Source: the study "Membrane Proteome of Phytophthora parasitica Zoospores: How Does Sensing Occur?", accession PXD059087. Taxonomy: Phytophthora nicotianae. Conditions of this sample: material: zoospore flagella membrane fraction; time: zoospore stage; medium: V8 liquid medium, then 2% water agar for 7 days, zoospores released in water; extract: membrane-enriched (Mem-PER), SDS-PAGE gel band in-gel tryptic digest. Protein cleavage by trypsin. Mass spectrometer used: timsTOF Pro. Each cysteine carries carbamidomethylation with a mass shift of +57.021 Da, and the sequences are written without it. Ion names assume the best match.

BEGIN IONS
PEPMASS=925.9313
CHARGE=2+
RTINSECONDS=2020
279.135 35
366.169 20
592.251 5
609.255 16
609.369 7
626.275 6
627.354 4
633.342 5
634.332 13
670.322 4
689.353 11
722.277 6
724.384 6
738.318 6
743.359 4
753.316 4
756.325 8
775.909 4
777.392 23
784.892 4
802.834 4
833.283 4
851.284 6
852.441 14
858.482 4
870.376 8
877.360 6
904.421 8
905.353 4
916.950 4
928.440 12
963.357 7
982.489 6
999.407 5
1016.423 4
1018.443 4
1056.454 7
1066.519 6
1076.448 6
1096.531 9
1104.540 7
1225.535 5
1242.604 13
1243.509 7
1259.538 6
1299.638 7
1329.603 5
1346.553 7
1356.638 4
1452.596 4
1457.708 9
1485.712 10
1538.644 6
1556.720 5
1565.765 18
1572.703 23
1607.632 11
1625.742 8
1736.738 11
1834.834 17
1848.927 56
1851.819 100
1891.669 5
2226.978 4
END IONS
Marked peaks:
- y2+ +PY, 279.135
- y3+ +S, 366.169
- y6+ +GGE, 609.255
- y7+ +F, 756.325
- y8+ +N, 870.376
- y9+ +E, 999.407
- b6+, 609.369
- b7+ +D, 724.384
- b8+ +Q, 852.441
- b11+ +ENF, 1242.604
- b12+ +G, 1299.638
- b13+ +G, 1356.638
- b14+ +E, 1485.712
- b15+ +S, 1572.703
- y7-H2O+, 738.318
- y15-NH3+, 1607.632
Sequence: LLPADVDQENFGGESPY
Match confidence: 99%
Other candidates: none
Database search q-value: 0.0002 | Measured neutral mass: 1849.848 Da | Peptide ends: one end was not made by the enzyme | Residues the ladder does not order: L1-V6, P16-Y17